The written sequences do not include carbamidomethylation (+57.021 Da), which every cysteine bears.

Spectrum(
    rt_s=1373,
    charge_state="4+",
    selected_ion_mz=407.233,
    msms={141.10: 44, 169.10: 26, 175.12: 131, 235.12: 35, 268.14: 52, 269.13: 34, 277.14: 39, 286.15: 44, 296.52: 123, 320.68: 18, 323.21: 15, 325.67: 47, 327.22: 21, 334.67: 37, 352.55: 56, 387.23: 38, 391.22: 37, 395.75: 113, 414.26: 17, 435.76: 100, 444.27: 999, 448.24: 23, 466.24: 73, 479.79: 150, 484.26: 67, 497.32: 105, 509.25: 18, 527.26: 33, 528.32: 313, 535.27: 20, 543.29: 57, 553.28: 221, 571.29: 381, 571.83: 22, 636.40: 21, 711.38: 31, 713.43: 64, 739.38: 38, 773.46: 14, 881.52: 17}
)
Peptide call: ERPTSPAPHRPPKR, probability 0.99
Elemental formula: C70H116N26O19
Calculated mass: 1624.8910 Da
Cleavages seen: 9 of 13
Source protein: NAD-dependent protein deacylase sirtuin-6 (SIRT6, Q8N6T7)
Position in protein: 334-347
Residues whose order the peaks leave open: E1-R2, P3-T4, P11-K13
Peak assignments:
141.10  internal-PA-CO
169.10  internal-PA
175.12  y1+
235.12  internal-PH
268.14  b2-H2O+
269.13  b2-NH3+
277.14  b5-H2O++
286.15  b2+
296.52  y7+++
323.21  internal-PPK
325.67  b6-H2O++
327.22  y5++
334.67  b6++
352.55  y9+++
387.23  y6-NH3++
391.22  internal-PHR
395.75  y6++
435.76  y7-NH3++
444.27  y7++
466.24  b4-H2O+
479.79  y8++
484.26  b4+
497.32  y4+
528.32  y9++
543.29  a5+
553.28  b5-H2O+
571.29  b5+
571.83  y10++
636.40  y5-NH3+
711.38  a7+
713.43  internal-PHRPPK
739.38  b7+
773.46  y6-NH3+

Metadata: The sample is from Homo sapiens. Digestion was done with trypsin. The spectra were recorded with HCD fragmentation.